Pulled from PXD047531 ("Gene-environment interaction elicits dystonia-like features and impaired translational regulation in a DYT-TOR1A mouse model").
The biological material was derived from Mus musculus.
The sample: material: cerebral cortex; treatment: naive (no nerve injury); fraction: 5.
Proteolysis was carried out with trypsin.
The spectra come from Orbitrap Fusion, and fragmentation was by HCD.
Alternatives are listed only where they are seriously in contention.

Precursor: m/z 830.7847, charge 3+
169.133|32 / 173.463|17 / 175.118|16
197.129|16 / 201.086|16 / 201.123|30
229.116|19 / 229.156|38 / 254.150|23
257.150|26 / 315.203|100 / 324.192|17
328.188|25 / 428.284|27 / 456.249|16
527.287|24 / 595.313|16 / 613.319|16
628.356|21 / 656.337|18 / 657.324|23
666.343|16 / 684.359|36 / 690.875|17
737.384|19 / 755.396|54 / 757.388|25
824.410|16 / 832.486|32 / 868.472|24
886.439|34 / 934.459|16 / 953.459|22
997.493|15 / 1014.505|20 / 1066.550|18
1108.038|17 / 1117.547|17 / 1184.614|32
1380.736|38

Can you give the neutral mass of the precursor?
The value is 2489.332 Da, the product of (m/z − 1.00728) and 3.

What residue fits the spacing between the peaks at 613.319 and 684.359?
The difference is 71.040, which corresponds to alanine (A), residue mass 71.037.

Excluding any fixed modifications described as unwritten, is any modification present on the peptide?
No, nothing to report.

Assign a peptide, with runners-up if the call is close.
EVLAEAAAILEPVGLQEEAELPAK, 99%

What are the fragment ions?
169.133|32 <internal PV-CO> / 173.463|17 <unknown> / 175.118|16 <unknown>
197.129|16 <internal PV> / 201.086|16 <internal AE> / 201.123|30 <a(2)>
229.116|19 <b(2)> / 229.156|38 <unknown> / 254.150|23 <internal PVG>
257.150|26 <unknown> / 315.203|100 <y(3)> / 324.192|17 <b(3)-H2O>
328.188|25 <unknown> / 428.284|27 <y(4)> / 456.249|16 <unknown>
527.287|24 <unknown> / 595.313|16 <b(6)-H2O> / 613.319|16 <b(6)>
628.356|21 <y(6)> / 656.337|18 <unknown> / 657.324|23 <unknown>
666.343|16 <b(7)-H2O> / 684.359|36 <b(7)> / 690.875|17 <y(13) 2+>
737.384|19 <b(8)-H2O> / 755.396|54 <b(8)> / 757.388|25 <unknown>
824.410|16 <unknown> / 832.486|32 <unknown> / 868.472|24 <b(9)>
886.439|34 <y(8)> / 934.459|16 <unknown> / 953.459|22 <unknown>
997.493|15 <y(9)-NH3> / 1014.505|20 <y(9)> / 1066.550|18 <y(21)-NH3 2+>
1108.038|17 <unknown> / 1117.547|17 <unknown> / 1184.614|32 <y(11)>
1380.736|38 <y(13)>

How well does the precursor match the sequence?
By calculation the m/z is 830.7828, which means an error of +2.3 ppm.